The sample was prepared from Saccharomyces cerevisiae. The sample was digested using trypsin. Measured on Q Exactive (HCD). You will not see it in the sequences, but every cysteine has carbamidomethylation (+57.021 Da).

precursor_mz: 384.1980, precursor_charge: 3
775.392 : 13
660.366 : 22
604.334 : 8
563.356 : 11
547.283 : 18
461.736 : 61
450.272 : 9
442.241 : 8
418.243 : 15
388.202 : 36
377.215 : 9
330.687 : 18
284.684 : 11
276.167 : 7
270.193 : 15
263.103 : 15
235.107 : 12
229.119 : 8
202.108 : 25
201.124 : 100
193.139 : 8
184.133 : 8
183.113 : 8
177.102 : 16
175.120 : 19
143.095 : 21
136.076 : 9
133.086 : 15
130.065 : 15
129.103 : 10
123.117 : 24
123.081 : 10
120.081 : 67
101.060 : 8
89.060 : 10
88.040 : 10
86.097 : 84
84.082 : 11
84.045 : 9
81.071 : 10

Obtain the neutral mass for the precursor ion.
Using (m/z − 1.00728) × 3, the mass is 1149.572 Da.

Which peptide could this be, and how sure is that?
DLFDLEKDR 99%

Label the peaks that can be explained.
ion	m/z
imm E-H2O	84.05
imm K-NH3	84.08
imm L/I	86.10
a1	88.04
imm F	120.08
y1	175.12
a2	201.12
b2	229.12
internal FD-CO	235.11
internal FD	263.10
y5^2+	330.69
y6^2+	388.20
y3	418.24
y7^2+	461.74
y4	547.28
y5	660.37
y6	775.39

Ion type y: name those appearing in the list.
y1, y3, y4, y5, y6 and y7.

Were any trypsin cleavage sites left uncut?
1 left uncut: after K7.

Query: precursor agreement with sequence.
The m/z should be 384.1961 in theory, so the error is +4.8 ppm.

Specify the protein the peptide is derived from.
DNA-directed RNA polymerase III subunit RPC1 (RPO31, P04051), residues 38 to 46.